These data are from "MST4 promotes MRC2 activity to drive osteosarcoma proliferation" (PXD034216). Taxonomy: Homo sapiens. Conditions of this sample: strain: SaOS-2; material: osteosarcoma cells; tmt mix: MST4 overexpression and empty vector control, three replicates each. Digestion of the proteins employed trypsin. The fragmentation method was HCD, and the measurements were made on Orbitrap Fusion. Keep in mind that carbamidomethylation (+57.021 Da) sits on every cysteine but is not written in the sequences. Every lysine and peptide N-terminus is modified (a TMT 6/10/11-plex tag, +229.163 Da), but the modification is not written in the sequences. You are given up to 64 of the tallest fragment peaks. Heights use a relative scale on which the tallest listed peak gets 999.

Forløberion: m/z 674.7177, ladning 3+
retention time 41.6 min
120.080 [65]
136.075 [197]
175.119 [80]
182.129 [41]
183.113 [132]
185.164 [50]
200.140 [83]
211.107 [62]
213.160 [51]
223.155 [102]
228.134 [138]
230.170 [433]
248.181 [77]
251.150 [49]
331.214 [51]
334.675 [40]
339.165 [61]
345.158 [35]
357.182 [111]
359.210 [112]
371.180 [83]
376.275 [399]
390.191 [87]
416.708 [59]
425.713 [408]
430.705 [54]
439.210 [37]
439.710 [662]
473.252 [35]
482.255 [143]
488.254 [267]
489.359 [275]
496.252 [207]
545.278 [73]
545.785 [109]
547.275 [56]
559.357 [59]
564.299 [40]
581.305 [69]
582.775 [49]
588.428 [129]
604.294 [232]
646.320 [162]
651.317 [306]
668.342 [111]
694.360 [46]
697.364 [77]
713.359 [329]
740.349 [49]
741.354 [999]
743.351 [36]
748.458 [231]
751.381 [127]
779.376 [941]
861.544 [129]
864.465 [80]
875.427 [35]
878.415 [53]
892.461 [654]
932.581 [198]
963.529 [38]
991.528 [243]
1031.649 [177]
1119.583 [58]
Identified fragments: 376.275 y1 +K | 489.359 y2 +L | 588.428 y3 +V | 748.458 y4 +C | 861.544 y5 +L | 932.581 y6 +A | 1031.649 y7 +V | 359.210 b1 +E | 547.275 b3 +MG | 604.294 b4 +G | 741.354 b5 +H | 371.180 b5^2 | 878.415 b6 +H | 439.710 b6^2 | 496.252 b7^2 +I | 545.785 b8^2 +V | 581.305 b9^2 +A | 430.705 b6-18^2 | 331.214 a1 | 713.359 a5 | 345.158 int ALC | 230.170 intact tag
First choice: EMGGHHIVALCVLK, probability 0.99
Modifications: only the fixed ones | Error: -0.4 ppm | Matched intensity: 47% | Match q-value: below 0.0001 | Observed mass: 2021.131 Da | Residues whose order the peaks leave open: M2-G3